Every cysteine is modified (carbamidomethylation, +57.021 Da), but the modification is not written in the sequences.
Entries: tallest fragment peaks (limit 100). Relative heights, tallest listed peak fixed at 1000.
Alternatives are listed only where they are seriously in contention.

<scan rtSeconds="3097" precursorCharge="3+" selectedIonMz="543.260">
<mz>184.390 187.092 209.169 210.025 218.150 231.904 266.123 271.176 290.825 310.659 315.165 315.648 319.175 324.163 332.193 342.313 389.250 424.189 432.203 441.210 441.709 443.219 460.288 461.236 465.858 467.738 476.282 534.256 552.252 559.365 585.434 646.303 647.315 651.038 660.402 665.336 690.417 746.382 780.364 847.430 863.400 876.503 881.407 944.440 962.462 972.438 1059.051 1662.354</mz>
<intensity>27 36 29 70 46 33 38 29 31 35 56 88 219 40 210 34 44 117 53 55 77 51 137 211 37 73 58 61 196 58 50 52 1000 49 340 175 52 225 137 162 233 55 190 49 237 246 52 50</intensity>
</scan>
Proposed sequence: ASHQQLDTVWENAK selected as M+1
Match probability: 0.90
PTMs: none | Formula: C70H107N21O24 | Calculated monoisotopic mass: 1625.7798 Da | Intensity explained: 64% | Bond coverage: 9 of 13 | From protein: Ecto-ADP-ribosyltransferase 3 (ART3, Q13508) | Position in protein: 61-74 | Species: Homo sapiens | Neutral mass: 1626.758 Da (M+1 peak) | Stretches of unproven order: A1-Q4, A13-K14
Assigned peaks: 218.150 y2 | 266.123 internal HQ | 315.165 y3-17 | 315.648 y5-17(2+) | 324.163 y5(2+) | 332.193 y3 | 424.189 b4 | 432.203 b8-18(2+) | 441.210 b8(2+) | 441.709 b8(2+) 13C | 461.236 y4 | 552.252 b5 | 647.315 y5 | 665.336 b6 | 746.382 y6 | 780.364 b7 | 847.430 y7 | 863.400 b8-18 | 881.407 b8 | 944.440 y8-18 | 962.462 y8

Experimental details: This sample is of Homo sapiens origin. Sample details: material: cerebrospinal fluid microvesicles. Digestion protease: trypsin. Fragmented using HCD.